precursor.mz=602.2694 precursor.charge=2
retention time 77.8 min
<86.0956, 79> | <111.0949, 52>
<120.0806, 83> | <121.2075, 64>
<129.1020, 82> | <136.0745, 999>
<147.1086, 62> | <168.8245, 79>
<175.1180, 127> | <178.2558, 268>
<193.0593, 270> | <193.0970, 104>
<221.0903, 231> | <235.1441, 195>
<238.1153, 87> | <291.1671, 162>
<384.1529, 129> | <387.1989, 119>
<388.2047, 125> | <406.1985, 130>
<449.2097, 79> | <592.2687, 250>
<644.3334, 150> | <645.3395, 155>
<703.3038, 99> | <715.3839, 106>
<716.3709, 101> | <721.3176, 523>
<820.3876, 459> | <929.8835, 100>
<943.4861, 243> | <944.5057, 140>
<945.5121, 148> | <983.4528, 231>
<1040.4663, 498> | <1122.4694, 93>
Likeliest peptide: YGYVEWDGSK (prob. 0.99)
Modified residues: none; Molecular formula: C56H74N12O18; Precursor error: -0.1 ppm; Share of listed intensity explained: 57%; Bond coverage: 7 of 9; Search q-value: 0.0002; Neutral mass: 1202.524 Da
Peak labels: {"129.10": "y1-18", "136.07": "immonium Y", "193.10": "a2", "221.09": "b2", "291.17": "y3", "384.15": "b3", "406.20": "y4", "592.27": "y5", "703.30": "y6-18", "721.32": "y6", "820.39": "y7", "983.45": "y8", "1040.47": "y9"}

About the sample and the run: Sample details: organism: Saccharomyces cerevisiae. Protein cleavage by trypsin. Fragmentation = HCD.